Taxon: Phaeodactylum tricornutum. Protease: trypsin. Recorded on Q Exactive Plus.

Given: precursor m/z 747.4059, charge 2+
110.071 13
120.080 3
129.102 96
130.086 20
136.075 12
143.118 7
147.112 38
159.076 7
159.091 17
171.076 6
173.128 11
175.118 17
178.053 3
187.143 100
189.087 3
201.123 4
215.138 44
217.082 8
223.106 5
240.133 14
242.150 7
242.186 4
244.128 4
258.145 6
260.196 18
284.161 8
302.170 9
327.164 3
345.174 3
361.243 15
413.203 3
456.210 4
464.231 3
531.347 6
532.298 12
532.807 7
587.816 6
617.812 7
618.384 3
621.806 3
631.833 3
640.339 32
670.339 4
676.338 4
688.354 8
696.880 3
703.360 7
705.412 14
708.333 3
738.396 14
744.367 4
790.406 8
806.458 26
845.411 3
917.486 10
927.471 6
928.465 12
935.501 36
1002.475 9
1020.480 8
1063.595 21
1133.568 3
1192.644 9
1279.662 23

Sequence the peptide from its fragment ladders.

The 2+ precursor at m/z 747.4059 corresponds to a neutral mass of 1492.797 Da.

y series, read from the C-terminus, starting from water plus a proton (19.018):
y1 147.112: +128.094 = K
y2 260.196: +113.084 = L/I
y3 361.243: +101.047 = T
y5 531.347: +170.104 = a gap that could be A + V, or G + L/I
y6 618.384: +87.037 = S
y7 705.412: +87.028 = S
y8 806.458: +101.046 = T
y9 935.501: +129.043 = E
y10 1063.595: +128.094 = K
y11 1192.644: +129.049 = E
y12 1279.662: +87.018 = S
End of the y ladder to MH+: 214.14 = a gap that could be L/I + T

Start at 1.007 (a proton) and follow the b series from the N-terminus:
b2 215.138: +214.131 = a gap that could be L/I + T
b3 302.170: +87.032 = S
b? 688.354: +386.184 = residues not identified by this step
b? 1020.480: +332.126 = residues not identified by this step
b? 1133.568: +113.088 = L/I
From: last b ion; to: whole peptide (MH+ - H2O); difference: 342.23 = residues not identified by this step

Between the cleavages of b 1020.480 and y 531.347, by the precursor mass: 57.02 = G

Combined: <gap 214.131>SEKETSSGLTLK. These steps give only the mass of each gap. L stands for leucine or isoleucine, which have the same mass.

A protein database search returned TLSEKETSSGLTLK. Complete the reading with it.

214.131: TL, 214.132 by calculation
Total: 1492.798 Da calculated, 1492.797 Da from the precursor.

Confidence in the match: firm
Peaks accounted for: 129.102: y1-H2O; 130.086: y1-NH3; 147.112: y1; 171.076: internal TS-H2O; 173.128: internal LS-CO; 187.143: a2; 189.087: internal TS; 201.123: internal LS; 215.138: b2; 217.082: internal SE; 240.133: internal EK-H2O; 242.186: y2-H2O; 258.145: internal EK; 260.196: y2; 284.161: b3-H2O; 302.170: b3; 327.164: internal SEK-H2O; 345.174: internal SEK; 361.243: y3; 413.203: b4-H2O; 531.347: y5; 532.298: y10++; 587.816: y11-H2O++; 617.812: b12++; 618.384: y6; 640.339: y12++; 670.339: b6-H2O; 688.354: b6; 696.880: y13++; 705.412: y7; 738.396: p-H2O++; 806.458: y8; 917.486: y9-H2O; 935.501: y9; 1002.475: b10-H2O; 1020.480: b10; 1063.595: y10; 1133.568: b11; 1192.644: y11; 1279.662: y12